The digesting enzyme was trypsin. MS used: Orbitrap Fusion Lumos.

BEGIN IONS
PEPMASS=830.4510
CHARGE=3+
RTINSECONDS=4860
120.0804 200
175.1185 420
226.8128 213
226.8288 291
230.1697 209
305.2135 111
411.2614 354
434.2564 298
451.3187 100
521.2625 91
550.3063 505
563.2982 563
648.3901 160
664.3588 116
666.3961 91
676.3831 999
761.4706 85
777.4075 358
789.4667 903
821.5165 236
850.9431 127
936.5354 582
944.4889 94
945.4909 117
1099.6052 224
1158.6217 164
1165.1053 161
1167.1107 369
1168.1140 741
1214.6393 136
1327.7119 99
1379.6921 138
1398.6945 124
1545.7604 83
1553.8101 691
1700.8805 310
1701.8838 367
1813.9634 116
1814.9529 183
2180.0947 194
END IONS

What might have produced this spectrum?
  (tmtpro)-EQ(deam)IIFPEIDYDK(tmtpro)VDR - 99%

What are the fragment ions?
120.0804 immonium F, 175.1185 y(1), 305.2135 cleaved tag, 411.2614 y(4)++, 434.2564 b(1), 550.3063 y(6)++, 563.2982 b(2), 648.3901 a(3), 664.3588 y(8)++, 676.3831 b(3), 761.4706 a(4), 777.4075 y(10)++, 789.4667 b(4), 821.5165 y(4), 850.9431 y(11)++, 936.5354 b(5), 1099.6052 y(6), 1214.6393 y(7), 1327.7119 y(8), 1553.8101 b(10), 1700.8805 y(11), 1701.8838 y(11) M+1, 1813.9634 y(12), 1814.9529 y(12) M+1

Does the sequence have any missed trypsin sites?
After K12; 1 in total.

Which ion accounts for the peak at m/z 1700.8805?
m/z 1700.8805 is due to y(11), that is, the last 11 residues (FPEIDYDKVDR), charge 1+.

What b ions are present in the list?
b1, b2, b3, b4, b5 and b10.